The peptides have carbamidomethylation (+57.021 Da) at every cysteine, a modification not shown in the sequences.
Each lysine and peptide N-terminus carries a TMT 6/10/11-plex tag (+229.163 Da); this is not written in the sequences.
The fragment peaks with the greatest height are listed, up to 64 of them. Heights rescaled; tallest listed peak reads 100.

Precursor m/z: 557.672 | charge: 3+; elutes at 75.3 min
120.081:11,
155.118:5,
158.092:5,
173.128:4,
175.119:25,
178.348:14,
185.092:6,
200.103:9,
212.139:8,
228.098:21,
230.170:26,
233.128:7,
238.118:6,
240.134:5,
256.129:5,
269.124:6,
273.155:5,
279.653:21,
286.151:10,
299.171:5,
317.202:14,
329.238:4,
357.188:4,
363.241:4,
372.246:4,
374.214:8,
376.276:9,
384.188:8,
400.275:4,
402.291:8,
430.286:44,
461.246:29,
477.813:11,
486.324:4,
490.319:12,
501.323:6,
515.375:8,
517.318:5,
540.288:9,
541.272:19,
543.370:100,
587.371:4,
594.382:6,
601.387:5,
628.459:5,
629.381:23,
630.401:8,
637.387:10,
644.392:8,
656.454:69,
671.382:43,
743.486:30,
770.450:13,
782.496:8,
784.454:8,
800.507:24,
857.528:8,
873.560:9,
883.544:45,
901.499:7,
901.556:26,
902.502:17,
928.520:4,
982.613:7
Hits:
  SIILSGTVLPSAQR (tentative, 50%)
  SILLSGTVLPSAQR (tentative, 50%)
Mass alone cannot separate the I and L versions.
Measured neutral mass: 1669.994 Da
Annotated peaks, assuming the first: y1-NH3+ = 158.09; y1+ = 175.12; internal PS = 185.09; internal AQ = 200.10; intact tag = 230.17; internal PSA-H2O = 238.12; internal PSA = 256.13; y5++ = 279.65; y2-NH3+ = 286.15; b1+ = 317.20; y3-NH3+ = 357.19; y3+ = 374.21; internal PSAQ = 384.19; a2+ = 402.29; b2+ = 430.29; y4+ = 461.25; a3+ = 515.38; y5-H2O+ = 540.29; y5-NH3+ = 541.27; b3+ = 543.37; a4+ = 628.46; b4+ = 656.45; y6+ = 671.38; b5+ = 743.49; y7+ = 770.45; b6-H2O+ = 782.50; b6+ = 800.51; a7+ = 873.56; b7-H2O+ = 883.54; b7+ = 901.56; y9+ = 928.52; b8-H2O+ = 982.61

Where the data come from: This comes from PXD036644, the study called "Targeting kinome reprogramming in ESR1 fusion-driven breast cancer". The study covers Homo sapiens and Mus musculus. The peptides result from digestion with trypsin. Instrument = LTQ Orbitrap; fragmentation = HCD.